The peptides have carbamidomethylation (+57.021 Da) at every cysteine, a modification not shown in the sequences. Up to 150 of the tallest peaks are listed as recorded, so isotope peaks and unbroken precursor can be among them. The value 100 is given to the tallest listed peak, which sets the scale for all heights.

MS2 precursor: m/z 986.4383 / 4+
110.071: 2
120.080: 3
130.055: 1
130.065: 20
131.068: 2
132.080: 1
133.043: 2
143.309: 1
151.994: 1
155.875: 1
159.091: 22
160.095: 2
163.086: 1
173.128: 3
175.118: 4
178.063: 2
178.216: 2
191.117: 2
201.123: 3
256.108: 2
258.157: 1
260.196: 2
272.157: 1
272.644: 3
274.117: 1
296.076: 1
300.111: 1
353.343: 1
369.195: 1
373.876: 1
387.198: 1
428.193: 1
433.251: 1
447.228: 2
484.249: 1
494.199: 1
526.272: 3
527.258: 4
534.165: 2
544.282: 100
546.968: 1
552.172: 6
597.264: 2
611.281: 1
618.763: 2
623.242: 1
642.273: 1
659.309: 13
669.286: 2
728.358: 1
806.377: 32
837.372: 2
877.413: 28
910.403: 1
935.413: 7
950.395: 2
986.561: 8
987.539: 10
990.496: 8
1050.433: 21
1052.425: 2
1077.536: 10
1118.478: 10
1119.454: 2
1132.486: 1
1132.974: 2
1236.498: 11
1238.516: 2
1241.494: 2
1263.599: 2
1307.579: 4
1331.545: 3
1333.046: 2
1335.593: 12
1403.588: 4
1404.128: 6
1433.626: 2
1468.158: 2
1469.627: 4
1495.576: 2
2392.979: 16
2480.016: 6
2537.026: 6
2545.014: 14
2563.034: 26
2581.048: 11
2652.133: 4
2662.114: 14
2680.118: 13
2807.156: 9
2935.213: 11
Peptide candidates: {"LYREEEDDWVCCATLEGHESTVWSLAFDPSGQR": "confident"}
PTMs: only the fixed ones
Elemental formula: C170H248N46O59S2
Precursor error: -0.5 ppm
Explained intensity: 73%
What each peak is: [(544.282, "y5"), (806.377, "y7"), (877.413, "y8"), (2563.034, "b21-H2O"), (159.091, "imm W"), (1050.433, "b8"), (2392.979, "b19"), (2662.114, "b22-H2O"), (659.309, "y6"), (2680.118, "b22"), (1335.593, "b10"), (2935.213, "b24-H2O"), (2581.048, "b21"), (1236.498, "b9"), (1077.536, "y10"), (990.496, "y9"), (935.413, "b7"), (2480.016, "b20"), (527.258, "y5-NH3"), (175.118, "y1"), (2652.133, "a22"), (1307.579, "a10"), (120.080, "imm F"), (272.644, "y5^2+"), (173.128, "int(TV-CO)"), (1331.545, "b22-H2O^2+"), (526.272, "y5-H2O"), (201.123, "int(TV)"), (160.095, "imm W iso1"), (256.108, "int(WS-H2O)"), (1263.599, "y11"), (618.763, "b9^2+"), (447.228, "y4"), (110.071, "imm H"), (1433.626, "b23^2+"), (133.043, "imm C(cam)"), (642.273, "y6-NH3"), (274.117, "int(WS)"), (1132.486, "b18^2+"), (433.251, "b3")]

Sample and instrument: Enzymatic digestion was performed using trypsin. For these measurements the instrument was Orbitrap Fusion Lumos.